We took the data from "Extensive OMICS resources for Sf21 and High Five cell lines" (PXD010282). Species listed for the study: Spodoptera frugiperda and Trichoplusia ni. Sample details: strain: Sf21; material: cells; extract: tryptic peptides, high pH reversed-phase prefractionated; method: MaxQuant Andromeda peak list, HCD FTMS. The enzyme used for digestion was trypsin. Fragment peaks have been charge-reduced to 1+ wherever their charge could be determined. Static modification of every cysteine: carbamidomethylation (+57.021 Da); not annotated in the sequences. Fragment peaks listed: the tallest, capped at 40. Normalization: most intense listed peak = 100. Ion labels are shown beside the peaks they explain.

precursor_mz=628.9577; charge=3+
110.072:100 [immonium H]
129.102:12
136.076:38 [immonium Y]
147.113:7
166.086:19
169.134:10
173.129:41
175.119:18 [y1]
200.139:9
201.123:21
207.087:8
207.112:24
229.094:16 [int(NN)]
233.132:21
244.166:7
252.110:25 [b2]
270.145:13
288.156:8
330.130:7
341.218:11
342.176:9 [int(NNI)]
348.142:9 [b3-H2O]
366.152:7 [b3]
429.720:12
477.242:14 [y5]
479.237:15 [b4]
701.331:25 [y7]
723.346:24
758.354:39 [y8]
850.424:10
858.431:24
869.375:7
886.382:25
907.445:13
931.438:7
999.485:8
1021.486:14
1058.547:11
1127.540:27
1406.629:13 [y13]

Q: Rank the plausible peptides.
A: HNNIYEDLQGHSSGSAR - confident, 99%

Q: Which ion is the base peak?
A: Ion immonium H is the peak at m/z 110.072: the immonium ion of histidine.

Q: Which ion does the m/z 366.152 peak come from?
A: m/z 366.152: b3, the first 3 residues (HNN), charge 1+.

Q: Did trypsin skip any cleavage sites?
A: No, none.

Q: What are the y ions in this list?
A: y1, y5, y7, y8 and y13.